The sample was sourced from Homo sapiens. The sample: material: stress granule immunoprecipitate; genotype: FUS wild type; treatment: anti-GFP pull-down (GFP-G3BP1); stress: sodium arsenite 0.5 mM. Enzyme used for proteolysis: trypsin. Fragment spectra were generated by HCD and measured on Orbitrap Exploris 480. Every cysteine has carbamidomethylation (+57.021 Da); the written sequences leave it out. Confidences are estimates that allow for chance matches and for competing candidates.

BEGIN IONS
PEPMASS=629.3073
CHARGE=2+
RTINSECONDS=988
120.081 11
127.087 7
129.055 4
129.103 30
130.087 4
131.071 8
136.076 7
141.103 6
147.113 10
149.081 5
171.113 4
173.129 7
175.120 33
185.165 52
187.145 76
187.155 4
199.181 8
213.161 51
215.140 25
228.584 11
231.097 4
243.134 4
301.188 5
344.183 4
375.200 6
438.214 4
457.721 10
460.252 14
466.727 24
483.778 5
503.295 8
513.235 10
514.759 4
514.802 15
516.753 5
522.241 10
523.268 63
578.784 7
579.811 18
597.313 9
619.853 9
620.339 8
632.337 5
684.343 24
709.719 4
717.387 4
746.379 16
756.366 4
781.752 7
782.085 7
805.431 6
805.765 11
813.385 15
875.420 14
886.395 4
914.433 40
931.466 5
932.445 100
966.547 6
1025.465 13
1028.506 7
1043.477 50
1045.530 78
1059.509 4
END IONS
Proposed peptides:
1) TLETESHGLDR | near certain
Mods: none
Monoisotopic mass: 1256.5997 Da
Neutral mass: 1256.600 Da
Order not shown by the fragments: G8-D10
Peaks accounted for:
* 175.12 = y1
* 187.15 = a2
* 215.14 = b2
* 344.18 = b3
* 457.72 = y8 2+
* 460.25 = y4
* 513.24 = y9-H2O 2+
* 522.24 = y9 2+
* 578.78 = y10 2+
* 597.31 = y5
* 684.34 = y6
* 813.39 = y7
* 914.43 = y8
* 1025.47 = y9-H2O
* 1043.48 = y9